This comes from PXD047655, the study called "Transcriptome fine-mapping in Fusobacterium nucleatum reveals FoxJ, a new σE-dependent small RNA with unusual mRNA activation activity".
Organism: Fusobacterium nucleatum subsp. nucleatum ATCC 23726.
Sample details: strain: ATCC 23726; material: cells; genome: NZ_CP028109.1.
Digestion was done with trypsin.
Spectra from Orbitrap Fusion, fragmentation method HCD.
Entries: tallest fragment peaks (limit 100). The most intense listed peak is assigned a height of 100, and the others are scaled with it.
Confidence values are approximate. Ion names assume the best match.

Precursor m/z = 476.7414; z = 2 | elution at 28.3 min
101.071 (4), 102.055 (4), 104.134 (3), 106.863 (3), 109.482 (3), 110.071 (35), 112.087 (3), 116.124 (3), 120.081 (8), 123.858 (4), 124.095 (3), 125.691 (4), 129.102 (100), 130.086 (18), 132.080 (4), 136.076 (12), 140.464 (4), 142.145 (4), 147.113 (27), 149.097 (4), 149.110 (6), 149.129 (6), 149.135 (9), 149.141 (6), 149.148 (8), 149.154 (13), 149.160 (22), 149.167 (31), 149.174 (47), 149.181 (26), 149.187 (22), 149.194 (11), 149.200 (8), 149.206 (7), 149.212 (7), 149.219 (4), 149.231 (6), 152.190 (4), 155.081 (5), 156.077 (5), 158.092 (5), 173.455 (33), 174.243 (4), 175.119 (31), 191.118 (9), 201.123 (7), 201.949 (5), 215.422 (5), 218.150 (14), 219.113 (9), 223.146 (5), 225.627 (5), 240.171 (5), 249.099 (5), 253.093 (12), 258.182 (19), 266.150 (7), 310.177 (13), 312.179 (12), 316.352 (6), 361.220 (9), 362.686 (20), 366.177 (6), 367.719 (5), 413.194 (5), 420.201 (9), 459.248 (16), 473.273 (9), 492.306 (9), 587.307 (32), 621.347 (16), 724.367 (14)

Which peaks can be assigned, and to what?
101.071: immonium Q
110.071: immonium H
112.087: immonium R-NH3
120.081: immonium F
158.092: y1-NH3+
175.119: y1+
201.123: a2+
312.179: y2+
362.686: y5++
366.177: b3+
413.194: int HQF
420.201: y6++
459.248: y3+
587.307: y4+
724.367: y5+

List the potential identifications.
IDHQFHR
Estimated probability: 99%
Next best: none

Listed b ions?
b3.

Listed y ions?
y1, y2, y3, y4, y5 and y6.

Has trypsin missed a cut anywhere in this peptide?
Zero missed sites.

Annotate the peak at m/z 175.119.
Identity of m/z 175.119: y1+ - the last residue (R), charge 1+.